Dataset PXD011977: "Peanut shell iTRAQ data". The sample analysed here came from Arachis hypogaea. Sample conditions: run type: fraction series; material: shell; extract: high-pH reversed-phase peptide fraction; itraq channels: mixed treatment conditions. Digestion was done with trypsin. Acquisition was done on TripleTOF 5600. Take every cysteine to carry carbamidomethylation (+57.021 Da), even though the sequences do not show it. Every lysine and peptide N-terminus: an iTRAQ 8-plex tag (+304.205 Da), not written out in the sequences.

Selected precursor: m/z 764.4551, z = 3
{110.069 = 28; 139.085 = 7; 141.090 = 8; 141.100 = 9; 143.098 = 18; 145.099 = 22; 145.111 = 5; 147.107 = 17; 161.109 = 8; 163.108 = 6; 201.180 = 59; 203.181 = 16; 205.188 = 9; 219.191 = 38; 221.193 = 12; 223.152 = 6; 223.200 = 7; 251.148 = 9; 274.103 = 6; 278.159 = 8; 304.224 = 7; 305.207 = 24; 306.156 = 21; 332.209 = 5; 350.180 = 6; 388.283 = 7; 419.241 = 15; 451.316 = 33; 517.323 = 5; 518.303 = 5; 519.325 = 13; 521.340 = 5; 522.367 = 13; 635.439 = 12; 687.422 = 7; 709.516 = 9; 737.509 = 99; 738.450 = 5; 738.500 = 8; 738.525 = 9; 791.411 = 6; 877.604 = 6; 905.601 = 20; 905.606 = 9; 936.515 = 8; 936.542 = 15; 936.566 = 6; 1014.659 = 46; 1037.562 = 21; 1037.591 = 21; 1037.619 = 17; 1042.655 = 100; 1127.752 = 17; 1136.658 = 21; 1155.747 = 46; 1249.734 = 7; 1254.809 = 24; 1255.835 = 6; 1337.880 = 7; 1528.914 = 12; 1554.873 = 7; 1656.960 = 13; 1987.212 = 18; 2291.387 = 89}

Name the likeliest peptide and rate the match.
- KPAHLVTGDELAK [0.99]

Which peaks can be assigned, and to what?
* 110.069 = immonium H
* 251.148 = internal HL
* 274.103 = internal TGD
* 306.156 = internal PAH
* 419.241 = internal PAHL
* 451.316 = y1
* 635.439 = y3
* 709.516 = a1
* 737.509 = b1
* 877.604 = a3
* 905.601 = b3
* 936.542 = y6
* 1014.659 = a4
* 1037.591 = y7
* 1042.655 = b4
* 1127.752 = a5
* 1136.658 = y8
* 1155.747 = b5
* 1249.734 = y9
* 1254.809 = b6
* 1554.873 = y12
* 1656.960 = b10
* 2291.387 = prec

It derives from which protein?
Tyrosinase copper-binding domain-containing protein (Ahy_B03g063277, A0A444ZWV1), residues 135 to 147; number of other genes with the same peptide: 1.